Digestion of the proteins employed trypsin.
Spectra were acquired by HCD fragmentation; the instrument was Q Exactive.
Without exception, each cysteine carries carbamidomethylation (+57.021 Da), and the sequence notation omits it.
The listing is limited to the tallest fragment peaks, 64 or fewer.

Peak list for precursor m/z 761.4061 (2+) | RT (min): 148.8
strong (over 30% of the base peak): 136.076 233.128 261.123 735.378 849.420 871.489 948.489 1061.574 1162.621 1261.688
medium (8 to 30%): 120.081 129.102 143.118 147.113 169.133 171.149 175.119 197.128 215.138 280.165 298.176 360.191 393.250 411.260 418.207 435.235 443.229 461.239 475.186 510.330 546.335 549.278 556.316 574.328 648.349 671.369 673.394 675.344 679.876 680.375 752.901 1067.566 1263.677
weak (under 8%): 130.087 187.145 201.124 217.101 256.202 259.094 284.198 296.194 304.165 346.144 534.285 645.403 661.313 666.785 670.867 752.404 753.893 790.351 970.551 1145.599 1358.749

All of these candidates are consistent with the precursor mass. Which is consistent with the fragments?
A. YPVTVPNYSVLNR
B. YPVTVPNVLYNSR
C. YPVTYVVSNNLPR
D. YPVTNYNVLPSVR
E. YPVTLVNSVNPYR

The answer is E. The counts of b and y ions that match are 9 for A, 9 for B, 9 for C, 9 for D and 17 for E.

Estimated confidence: 0.99
Labelled peaks:
1162.62 → y10
849.42 → y7
948.49 → y8
261.12 → b2
1061.57 → y9
233.13 → a2
136.08 → immonium Y
1261.69 → y11
735.38 → y6
435.24 → y3
298.18 → int PVT
360.19 → b3
169.13 → int PV-CO
197.13 → int PV
411.26 → int PVTL
175.12 → y1
680.38 → y12^2+ isotope
679.88 → y12^2+
280.17 → int PVT-H2O
461.24 → b4
549.28 → y4
574.33 → b5
443.23 → b4-H2O
510.33 → int PVTLV
648.35 → y5
556.32 → b5-H2O
752.90 → prec-H2O^2+ isotope
215.14 → int TL
418.21 → y3-NH3
673.39 → b6
671.37 → y12-H2O^2+ isotope
752.40 → prec-H2O^2+
670.87 → y12-H2O^2+
201.12 → int VT
187.15 → int TL-CO
1358.75 → y12
1145.60 → y10-NH3